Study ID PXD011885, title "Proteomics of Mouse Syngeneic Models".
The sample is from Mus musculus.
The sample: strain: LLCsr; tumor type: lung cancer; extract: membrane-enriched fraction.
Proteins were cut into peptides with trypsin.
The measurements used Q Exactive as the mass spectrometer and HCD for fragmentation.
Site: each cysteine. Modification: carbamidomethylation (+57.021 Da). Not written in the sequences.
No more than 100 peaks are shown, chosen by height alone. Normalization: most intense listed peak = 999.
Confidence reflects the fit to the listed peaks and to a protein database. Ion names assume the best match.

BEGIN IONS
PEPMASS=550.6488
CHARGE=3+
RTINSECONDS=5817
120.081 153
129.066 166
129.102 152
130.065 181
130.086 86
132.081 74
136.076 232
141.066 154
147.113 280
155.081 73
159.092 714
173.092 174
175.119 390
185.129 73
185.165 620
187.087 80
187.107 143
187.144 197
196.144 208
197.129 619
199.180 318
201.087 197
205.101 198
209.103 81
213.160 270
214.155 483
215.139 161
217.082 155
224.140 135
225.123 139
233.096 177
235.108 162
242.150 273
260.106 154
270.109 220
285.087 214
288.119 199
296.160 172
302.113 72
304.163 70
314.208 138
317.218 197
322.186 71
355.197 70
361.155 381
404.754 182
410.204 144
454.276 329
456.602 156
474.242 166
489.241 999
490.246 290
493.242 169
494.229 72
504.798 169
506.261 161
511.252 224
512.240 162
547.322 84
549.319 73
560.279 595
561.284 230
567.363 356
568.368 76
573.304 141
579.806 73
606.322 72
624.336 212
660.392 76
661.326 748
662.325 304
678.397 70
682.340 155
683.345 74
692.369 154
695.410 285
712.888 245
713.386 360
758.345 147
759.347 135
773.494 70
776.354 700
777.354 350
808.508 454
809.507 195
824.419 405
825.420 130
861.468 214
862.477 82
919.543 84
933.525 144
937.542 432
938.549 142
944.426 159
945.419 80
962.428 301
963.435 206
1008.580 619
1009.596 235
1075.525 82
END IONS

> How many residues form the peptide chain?
Its length is 15 residues.

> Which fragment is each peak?
| m/z | ion |
|---|---|
| 147.113 | y1 |
| 317.218 | y3 |
| 454.276 | y4 |
| 567.363 | y5 |
| 695.410 | y6 |
| 808.508 | y7 |
| 404.754 | y7^2 |
| 937.542 | y8 |
| 1008.580 | y9 |
| 504.798 | y9^2 |
| 242.150 | b2 |
| 713.386 | b7 |
| 129.102 | y1-H2O |
| 130.086 | y1-NH3 |
| 678.397 | y6-NH3 |
| 919.543 | y8-H2O |
| 224.140 | b2-H2O |
| 225.123 | b2-NH3 |
| 296.160 | b3-NH3 |
| 410.204 | b4-H2O |
| 511.252 | b5-H2O |
| 512.240 | b5-NH3 |
| 624.336 | b6-H2O |
| 824.419 | b8-H2O |
| 214.155 | a2 |
| 270.109 | int ADT-H2O |
| 288.119 | int ADT |
| 322.186 | int LHA |
| 568.368 | y5 13C |
| 809.507 | y7 13C |
| 825.420 | b8-H2O 13C |
| 938.549 | y8 13C |

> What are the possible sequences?
QLADTLAELQLHAVK, 99%
Another precursor seems to contribute: LVTMQIWDTAGQER, charge 3, m/z 549.95; its peaks: y1 175.119, b2 213.160, y2 304.163, b3 314.208, y4 489.241, y5 560.279, b5 573.304, y6 661.326, y7 776.354, y8 962.428